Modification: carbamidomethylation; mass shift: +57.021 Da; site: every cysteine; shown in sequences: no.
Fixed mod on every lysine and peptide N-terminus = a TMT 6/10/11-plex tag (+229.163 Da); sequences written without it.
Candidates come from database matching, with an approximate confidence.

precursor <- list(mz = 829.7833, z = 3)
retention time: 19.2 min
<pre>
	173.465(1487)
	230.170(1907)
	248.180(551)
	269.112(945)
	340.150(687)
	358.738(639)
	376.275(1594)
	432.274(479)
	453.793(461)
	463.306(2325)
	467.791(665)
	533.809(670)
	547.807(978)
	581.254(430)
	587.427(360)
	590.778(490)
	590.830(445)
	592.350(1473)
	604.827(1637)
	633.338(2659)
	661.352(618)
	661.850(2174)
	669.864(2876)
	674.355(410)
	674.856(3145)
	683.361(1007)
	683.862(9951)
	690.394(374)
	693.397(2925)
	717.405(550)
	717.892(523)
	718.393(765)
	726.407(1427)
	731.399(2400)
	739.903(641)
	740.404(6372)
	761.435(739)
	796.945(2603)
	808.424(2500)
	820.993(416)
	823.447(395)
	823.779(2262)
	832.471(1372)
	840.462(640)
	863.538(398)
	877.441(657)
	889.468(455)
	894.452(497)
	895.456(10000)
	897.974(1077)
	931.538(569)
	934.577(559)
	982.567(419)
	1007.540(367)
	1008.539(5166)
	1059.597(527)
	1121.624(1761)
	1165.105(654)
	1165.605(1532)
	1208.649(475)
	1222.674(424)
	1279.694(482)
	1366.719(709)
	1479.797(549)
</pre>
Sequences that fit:
#1 KEFACNGTIISDTESK: confident, 99%
Modifications: only the fixed ones
Chemical formula: C99[13C]12H182N23[15N]3O35S
Bond coverage: 15 of 15
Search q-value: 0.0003
Source protein: SUI1 domain-containing protein (CTHT_0011990, G0S115)
Labelled peaks: 230.170 [cleaved tag] | 358.738 [b2^2+] | 376.275 [y1] | 432.274 [b3^2+] | 463.306 [y2] | 467.791 [b4^2+] | 547.807 [b5^2+] | 587.427 [b1] | 592.350 [y3] | 604.827 [b6^2+] | 633.338 [b7^2+] | 674.856 [b8-H2O^2+] | 683.862 [b8^2+] | 693.397 [y4] | 731.399 [b9-H2O^2+] | 740.404 [b9^2+] | 796.945 [b10^2+] | 808.424 [y5] | 823.779 [precursor-H2O^3+] | 840.462 [b11^2+] | 863.538 [b3] | 877.441 [y6-H2O] | 889.468 [b12-NH3^2+] | 895.456 [y6] | 897.974 [b12^2+] | 934.577 [b4] | 1008.539 [y7] | 1121.624 [y8] | 1208.649 [b6] | 1222.674 [y9] | 1279.694 [y10] | 1366.719 [b8] | 1479.797 [b9]

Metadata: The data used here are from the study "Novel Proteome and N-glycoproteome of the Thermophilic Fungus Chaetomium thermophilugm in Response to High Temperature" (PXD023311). The material is from Thermochaetoides thermophila. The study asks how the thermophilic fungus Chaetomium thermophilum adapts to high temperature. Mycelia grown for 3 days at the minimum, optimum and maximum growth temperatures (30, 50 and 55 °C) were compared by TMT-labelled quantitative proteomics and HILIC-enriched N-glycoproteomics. The proteins underwent trypsin digestion. These are HCD spectra acquired on Q Exactive Plus.